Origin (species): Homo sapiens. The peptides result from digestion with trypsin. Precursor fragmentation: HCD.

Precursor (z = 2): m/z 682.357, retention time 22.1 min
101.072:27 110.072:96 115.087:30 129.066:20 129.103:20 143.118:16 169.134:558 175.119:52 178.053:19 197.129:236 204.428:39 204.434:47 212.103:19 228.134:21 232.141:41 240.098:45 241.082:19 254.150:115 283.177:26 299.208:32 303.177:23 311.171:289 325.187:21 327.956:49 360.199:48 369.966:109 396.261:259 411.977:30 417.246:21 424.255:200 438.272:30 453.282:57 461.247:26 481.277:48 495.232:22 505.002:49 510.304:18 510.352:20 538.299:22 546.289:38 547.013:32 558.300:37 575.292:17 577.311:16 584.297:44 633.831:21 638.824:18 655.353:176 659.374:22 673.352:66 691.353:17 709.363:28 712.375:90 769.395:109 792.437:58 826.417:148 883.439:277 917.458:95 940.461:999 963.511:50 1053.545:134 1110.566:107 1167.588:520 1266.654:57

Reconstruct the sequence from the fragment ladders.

Precursor record: m/z 682.357 | charge 2+ | neutral mass 1362.699 Da.

The y-ion series, read from the C-terminus, with a start of 19.018 (water plus a proton):
y1 175.119: +156.101 = R
y2 232.141: +57.022 = G
y3 303.177: +71.036 = A
y4 360.199: +57.022 = G
y5 461.247: +101.048 = T
y6 558.300: +97.053 = P
y7 655.353: +97.053 = P
y8 712.375: +57.022 = G
y9 769.395: +57.020 = G
y10 826.417: +57.022 = G
y11 883.439: +57.022 = G
y12 940.461: +57.022 = G
y13 1053.545: +113.084 = L/I
y14 1110.566: +57.021 = G
y15 1167.588: +57.022 = G
y16 1266.654: +99.066 = V
Step from the final y ion to the whole peptide (MH+): 97.05 = P

b ladder, starting at 1.007 for a proton, read from the N-terminus:
b2 197.129: +196.122 = perhaps P + V (order unknown)
b3 254.150: +57.021 = G
b4 311.171: +57.021 = G
b5 424.255: +113.084 = L/I
b6 481.277: +57.022 = G
b7 538.299: +57.022 = G
b(n) 709.363: +171.064 = perhaps G + N (order unknown)

The peptide matched here is PVGGIGGGGGPPTGAGR; its mass is calculated as 1362.700 Da. The masses do not tell L from I, so that choice is not read from the ladders.

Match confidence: confident
Fragment matches: 101.072: int. GA-CO | 129.066: int. GA | 169.134: a2 | 175.119: y1 | 197.129: b2 | 212.103: int. GGP | 228.134: int. GGI | 232.141: y2 | 254.150: b3 | 283.177: a4 | 303.177: y3 | 311.171: b4 | 360.199: y4 | 396.261: a5 | 424.255: b5 | 453.282: a6 | 461.247: y5 | 481.277: b6 | 510.304: a7 | 538.299: b7 | 558.300: y6 | 575.292: y15-H2O^2+ | 577.311: b8-H2O | 584.297: y15^2+ | 633.831: y16^2+ | 655.353: y7 | 673.352: p-H2O^2+ | 691.353: b10-H2O | 709.363: b10 | 712.375: y8 | 769.395: y9 | 826.417: y10 | 883.439: y11 | 940.461: y12 | 1053.545: y13 | 1110.566: y14 | 1167.588: y15 | 1266.654: y16